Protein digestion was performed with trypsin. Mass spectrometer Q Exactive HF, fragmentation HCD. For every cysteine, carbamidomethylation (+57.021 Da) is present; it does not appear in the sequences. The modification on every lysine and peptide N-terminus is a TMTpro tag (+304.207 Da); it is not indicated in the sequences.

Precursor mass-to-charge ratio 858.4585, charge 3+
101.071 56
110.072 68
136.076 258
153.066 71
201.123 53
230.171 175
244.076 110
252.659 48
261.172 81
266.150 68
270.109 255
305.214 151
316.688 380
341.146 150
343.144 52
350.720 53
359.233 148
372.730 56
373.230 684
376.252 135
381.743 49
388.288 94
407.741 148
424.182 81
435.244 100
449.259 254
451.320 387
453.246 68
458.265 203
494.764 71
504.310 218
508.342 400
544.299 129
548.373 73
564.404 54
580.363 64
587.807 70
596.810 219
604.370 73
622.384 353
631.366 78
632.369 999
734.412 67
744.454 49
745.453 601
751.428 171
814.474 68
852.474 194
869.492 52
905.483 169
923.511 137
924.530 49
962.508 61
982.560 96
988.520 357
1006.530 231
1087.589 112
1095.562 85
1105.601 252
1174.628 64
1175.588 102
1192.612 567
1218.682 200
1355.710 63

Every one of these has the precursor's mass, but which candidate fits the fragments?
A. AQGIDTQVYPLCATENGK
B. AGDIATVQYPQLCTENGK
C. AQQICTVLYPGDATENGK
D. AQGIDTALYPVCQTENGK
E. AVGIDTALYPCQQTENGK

C - AQQICTVLYPGDATENGK. How many b and y ions match? 8 for A, 6 for B, 17 for C, 7 for D and 6 for E.

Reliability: firm, 99%
Assigned peaks: 632.369 b3, 745.453 b4, 1192.612 y9, 508.342 y2, 451.320 y1, 988.520 b6-H2O, 622.384 y3, 136.076 immonium Y, 270.109 int(PGD), 1105.601 b7, 1006.530 b6, 596.810 y9(2+), 504.310 b2, 1218.682 b8, 852.474 y5, 751.428 y4, 905.483 b5, 305.214 intact tag, 341.146 int(PGDA), 923.511 y6, 376.252 b1, 1087.589 b7-H2O, 1175.588 y9-NH3, 1095.562 y8, 604.370 a3, 587.807 y9-H2O(2+), 101.071 immonium Q, 201.123 int(TV)